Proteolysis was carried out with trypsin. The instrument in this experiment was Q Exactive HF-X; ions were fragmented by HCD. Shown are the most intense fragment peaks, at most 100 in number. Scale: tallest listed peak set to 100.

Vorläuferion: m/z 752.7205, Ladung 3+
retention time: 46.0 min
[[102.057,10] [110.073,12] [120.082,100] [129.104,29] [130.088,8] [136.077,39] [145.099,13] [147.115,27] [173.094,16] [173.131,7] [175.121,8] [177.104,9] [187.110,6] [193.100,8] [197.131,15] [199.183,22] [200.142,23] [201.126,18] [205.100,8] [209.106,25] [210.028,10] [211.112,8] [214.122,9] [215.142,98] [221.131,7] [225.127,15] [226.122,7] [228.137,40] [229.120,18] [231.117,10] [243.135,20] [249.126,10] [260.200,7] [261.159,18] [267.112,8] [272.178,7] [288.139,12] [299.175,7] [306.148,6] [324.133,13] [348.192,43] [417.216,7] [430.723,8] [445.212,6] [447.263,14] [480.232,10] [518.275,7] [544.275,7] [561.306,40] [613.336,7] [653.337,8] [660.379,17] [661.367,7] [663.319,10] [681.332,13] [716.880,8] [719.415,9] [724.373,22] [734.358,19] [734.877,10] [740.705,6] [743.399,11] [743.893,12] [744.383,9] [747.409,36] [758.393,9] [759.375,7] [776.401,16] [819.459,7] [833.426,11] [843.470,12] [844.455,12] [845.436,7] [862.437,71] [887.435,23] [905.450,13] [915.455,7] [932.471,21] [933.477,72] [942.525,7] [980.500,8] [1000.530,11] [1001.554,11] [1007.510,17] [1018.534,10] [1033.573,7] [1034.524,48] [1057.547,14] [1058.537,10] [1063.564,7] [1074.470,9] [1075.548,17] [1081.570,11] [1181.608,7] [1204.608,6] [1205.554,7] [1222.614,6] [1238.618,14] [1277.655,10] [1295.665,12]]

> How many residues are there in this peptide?
The peptide is 21 residues long.

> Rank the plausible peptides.
EIGYNKAELGFTADSVNVSNK
Estimated probability: 99%

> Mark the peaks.
m/z 147.115: y1
m/z 261.159: y2
m/z 348.192: y3
m/z 447.263: y4
m/z 561.306: y5
m/z 660.379: y6
m/z 747.409: y7
m/z 862.437: y8
m/z 933.477: y9
m/z 1034.524: y10
m/z 1238.618: y12
m/z 1007.510: y19^2
m/z 243.135: b2
m/z 776.401: b7
m/z 905.450: b8
m/z 1018.534: b9
m/z 1075.548: b10
m/z 129.104: y1-H2O
m/z 130.088: y1-NH3
m/z 544.275: y5-NH3
m/z 225.127: b2-H2O
m/z 445.212: b4-H2O
m/z 758.393: b7-H2O
m/z 759.375: b7-NH3
m/z 887.435: b8-H2O
m/z 1000.530: b9-H2O
m/z 1057.547: b10-H2O
m/z 1058.537: b10-NH3
m/z 1204.608: b11-H2O
m/z 653.337: b12-H2O^2
m/z 102.057: a1
m/z 215.142: a2
m/z 145.099: internal-TA-CO
m/z 173.094: internal-TA
m/z 177.104: internal-GF-CO
m/z 187.110: internal-SV
m/z 200.142: internal-KA
m/z 205.100: internal-GF
m/z 214.122: internal-VN
m/z 221.131: internal-FT-CO
m/z 231.117: internal-FT-H2O
m/z 249.126: internal-FT
m/z 288.139: internal-GFT-H2O
m/z 306.148: internal-GFT
m/z 120.082: immonium F
m/z 136.077: immonium Y

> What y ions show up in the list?
y1, y2, y3, y4, y5, y6, y7, y8, y9, y10, y12 and y19.

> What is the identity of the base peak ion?
Ion immonium F is the peak at m/z 120.082: the immonium ion of phenylalanine.

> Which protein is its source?
S-adenosylmethionine synthase (metK, A0AB35G1F3, Leuconostoc gelidum), residues 74 to 94 (not unique: other genes encoding it, 1).